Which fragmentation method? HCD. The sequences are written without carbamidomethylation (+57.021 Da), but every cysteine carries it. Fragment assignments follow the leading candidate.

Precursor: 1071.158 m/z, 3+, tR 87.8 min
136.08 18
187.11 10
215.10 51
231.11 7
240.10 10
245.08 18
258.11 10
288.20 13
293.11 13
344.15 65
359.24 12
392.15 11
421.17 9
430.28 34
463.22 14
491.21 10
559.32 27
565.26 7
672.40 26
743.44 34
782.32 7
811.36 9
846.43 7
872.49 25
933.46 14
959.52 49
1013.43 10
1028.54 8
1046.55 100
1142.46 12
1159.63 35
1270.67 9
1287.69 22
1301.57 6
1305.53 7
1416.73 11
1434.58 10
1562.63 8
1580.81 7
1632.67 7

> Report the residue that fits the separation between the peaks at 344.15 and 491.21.
The peaks are 147.06 apart, matching phenylalanine (F) with residue mass 147.07.

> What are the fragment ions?
- y2 +RI, 288.20
- y3 +A, 359.24
- y4 +A, 430.28
- y5 +E, 559.32
- y6 +L, 672.40
- y7 +A, 743.44
- y8 +E, 872.49
- y9 +S, 959.52
- y10 +S, 1046.55
- y11 +L, 1159.63
- y12 +Q, 1287.69
- y13 +E, 1416.73
- b2 +VD, 215.10
- b3 +E, 344.15
- b4 +F, 491.21
- b11, 1301.57
- b14 +SDE, 1632.67
- y10-H2O, 1028.54
- y12-NH3, 1270.67
- a2, 187.11
- a4, 463.22
- int. EQ-H2O, 240.10
- int. DE, 245.08
- int. EQ, 258.11
- int. EY, 293.11
- int. DEF, 392.15
- int. YEQ, 421.17
- int. PLCGH, 565.26
- Y immonium, 136.08

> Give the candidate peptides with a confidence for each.
VDEFPLCGHM[Oxidation]VSDEYEQLSSEALEAARI (confidence 99%)

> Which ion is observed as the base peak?
m/z 1046.55 represents y10, namely the last 10 residues (SSEALEAARI), charge 1+.